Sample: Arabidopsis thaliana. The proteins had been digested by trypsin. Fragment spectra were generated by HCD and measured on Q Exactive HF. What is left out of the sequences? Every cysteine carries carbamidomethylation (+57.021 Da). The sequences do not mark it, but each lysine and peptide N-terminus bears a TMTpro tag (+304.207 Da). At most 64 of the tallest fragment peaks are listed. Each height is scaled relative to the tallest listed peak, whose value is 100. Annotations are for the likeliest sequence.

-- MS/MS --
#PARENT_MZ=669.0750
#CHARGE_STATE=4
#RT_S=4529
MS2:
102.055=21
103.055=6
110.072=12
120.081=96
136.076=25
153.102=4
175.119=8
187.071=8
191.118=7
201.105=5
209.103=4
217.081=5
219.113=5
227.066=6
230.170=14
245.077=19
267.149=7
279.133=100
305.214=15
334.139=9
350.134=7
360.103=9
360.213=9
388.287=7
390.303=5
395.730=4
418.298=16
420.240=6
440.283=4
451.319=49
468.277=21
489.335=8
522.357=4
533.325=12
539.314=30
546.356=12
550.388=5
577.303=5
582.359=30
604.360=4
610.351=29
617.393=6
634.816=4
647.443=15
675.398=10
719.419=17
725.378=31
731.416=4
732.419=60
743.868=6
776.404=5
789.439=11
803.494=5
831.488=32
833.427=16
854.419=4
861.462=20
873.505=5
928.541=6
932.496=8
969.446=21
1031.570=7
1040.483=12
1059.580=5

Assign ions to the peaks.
{"102.055": "Imm-E", "110.072": "Imm-H", "120.081": "Imm-F", "136.076": "Imm-Y", "187.071": "internal AD", "191.118": "internal AF-CO", "209.103": "internal AH", "217.081": "internal DE-CO", "219.113": "internal AF", "227.066": "internal DE-H2O", "245.077": "internal DE", "305.214": "tag ion", "334.139": "internal DAF", "350.134": "internal ADY", "360.103": "internal DED", "360.213": "y3^2", "395.730": "y4^2", "440.283": "a1", "451.319": "y1", "468.277": "b1", "539.314": "b2", "577.303": "y7^2", "582.359": "y2", "610.351": "b3", "634.816": "y8^2", "719.419": "y3", "725.378": "b4", "743.868": "y10^2", "854.419": "b5", "969.446": "b6", "1040.483": "b7"}

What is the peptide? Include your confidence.
YAADEDAFFADYAEAHMK (near certain, 99%)
Likely interfering peptide: ELGANLEVDIPVK/3 at m/z 669.07, with y2 550.388, b3 604.360, y3 647.443, b4 675.398, b5 789.439, b7 1031.570